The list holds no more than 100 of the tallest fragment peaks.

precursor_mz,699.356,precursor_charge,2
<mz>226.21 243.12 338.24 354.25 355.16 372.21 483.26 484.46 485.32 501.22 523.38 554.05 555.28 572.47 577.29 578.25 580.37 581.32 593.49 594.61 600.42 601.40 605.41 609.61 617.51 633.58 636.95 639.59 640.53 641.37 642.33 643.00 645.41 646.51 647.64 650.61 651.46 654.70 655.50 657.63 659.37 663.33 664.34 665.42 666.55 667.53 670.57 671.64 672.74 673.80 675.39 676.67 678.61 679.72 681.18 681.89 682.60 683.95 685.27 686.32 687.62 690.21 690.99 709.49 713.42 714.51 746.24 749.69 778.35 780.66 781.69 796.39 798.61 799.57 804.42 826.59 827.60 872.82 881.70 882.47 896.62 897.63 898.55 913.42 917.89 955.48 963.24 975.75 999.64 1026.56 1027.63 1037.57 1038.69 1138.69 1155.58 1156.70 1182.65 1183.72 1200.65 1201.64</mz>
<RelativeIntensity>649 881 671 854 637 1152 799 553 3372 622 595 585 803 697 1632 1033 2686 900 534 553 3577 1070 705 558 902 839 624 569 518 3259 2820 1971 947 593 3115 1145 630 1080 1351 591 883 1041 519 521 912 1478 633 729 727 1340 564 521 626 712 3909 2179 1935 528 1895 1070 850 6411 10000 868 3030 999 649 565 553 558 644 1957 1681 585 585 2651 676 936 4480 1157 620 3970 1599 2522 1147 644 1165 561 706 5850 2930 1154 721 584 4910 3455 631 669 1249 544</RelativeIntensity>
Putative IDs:
#1 NKEEALIDFYR (99%)
Modified residues: none
Molecular formula: C63H96N16O20
Monoisotopic mass: 1396.6987 Da
Backbone bonds with an ion: 8 of 10
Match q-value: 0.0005
Observed mass: 1396.697 Da
What each peak is: 690.21 p-H2O++, 1026.56 y8, 1155.58 y9, 897.63 y7, 600.42 y4, 1156.70 y9 13C, 485.32 y3, 713.42 y5, 1027.63 y8 13C, 826.59 y6, 913.42 b8, 685.27 b6, 798.61 b7, 898.55 y7 13C, 667.53 b6-H2O, 372.21 b3, 601.40 y4 13C, 686.32 b6 13C, 714.51 y5 13C, 243.12 b2, 354.25 b3-H2O, 555.28 b5-NH3, 483.26 b4-H2O, 572.47 b5, 827.60 y6 13C, 338.24 y2, 226.21 b2-NH3, 501.22 b4, 896.62 b8-NH3, 799.57 b7 13C, 1138.69 y9-NH3

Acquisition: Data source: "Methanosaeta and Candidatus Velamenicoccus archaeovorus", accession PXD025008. Sample conditions: run type: fraction series; organism: Methanosaeta and Candidatus Velamenicoccus archaeovorus (enrichment culture); material: cells; medium: methanogenic medium with limonene as carbon source; fraction: gel slice 02. Proteins were cut into peptides with trypsin. Acquired on LTQ Orbitrap Velos with CID. Low-resolution MS/MS; allow 0.5 m/z on fragment masses.